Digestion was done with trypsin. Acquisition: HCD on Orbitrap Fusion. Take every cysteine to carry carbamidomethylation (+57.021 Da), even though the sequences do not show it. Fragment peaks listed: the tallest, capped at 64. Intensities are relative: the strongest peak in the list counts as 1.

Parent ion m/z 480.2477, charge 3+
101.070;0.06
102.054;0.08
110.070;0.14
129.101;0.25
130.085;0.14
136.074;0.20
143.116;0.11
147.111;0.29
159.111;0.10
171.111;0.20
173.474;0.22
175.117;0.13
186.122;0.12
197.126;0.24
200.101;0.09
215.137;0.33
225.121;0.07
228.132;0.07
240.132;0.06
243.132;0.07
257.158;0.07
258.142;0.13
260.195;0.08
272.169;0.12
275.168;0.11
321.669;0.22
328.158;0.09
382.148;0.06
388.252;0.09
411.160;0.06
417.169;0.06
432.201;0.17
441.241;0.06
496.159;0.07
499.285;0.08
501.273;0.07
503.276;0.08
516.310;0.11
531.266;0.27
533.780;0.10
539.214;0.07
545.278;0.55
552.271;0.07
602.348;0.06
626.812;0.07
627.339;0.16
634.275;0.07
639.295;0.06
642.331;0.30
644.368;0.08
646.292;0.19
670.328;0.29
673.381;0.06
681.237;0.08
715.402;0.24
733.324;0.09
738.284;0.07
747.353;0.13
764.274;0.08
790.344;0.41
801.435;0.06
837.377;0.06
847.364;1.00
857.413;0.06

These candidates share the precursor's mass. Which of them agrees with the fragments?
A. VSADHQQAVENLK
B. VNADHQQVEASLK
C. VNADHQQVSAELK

A (VSADHQQAVENLK).

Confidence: 99%
Peak identities: 101.070: immonium Q, 102.054: immonium E, 110.070: immonium H, 129.101: y1-H2O, 130.085: y1-NH3, 147.111: y1, 159.111: a2, 240.132: b3-H2O, 258.142: b3, 260.195: y2, 503.276: y4, 533.780: y9++, 602.348: y5, 626.812: y11++, 670.328: y12++, 673.381: y6, 801.435: y7, 837.377: b8
Likely co-fragmented peptide: LGGSDVCPR (2+), giving 171.111: b2, 175.117: y1, 228.132: b3, 272.169: y2, 432.201: y3, 531.266: y4, 646.292: y5, 733.324: y6, 790.344: y7, 847.364: y8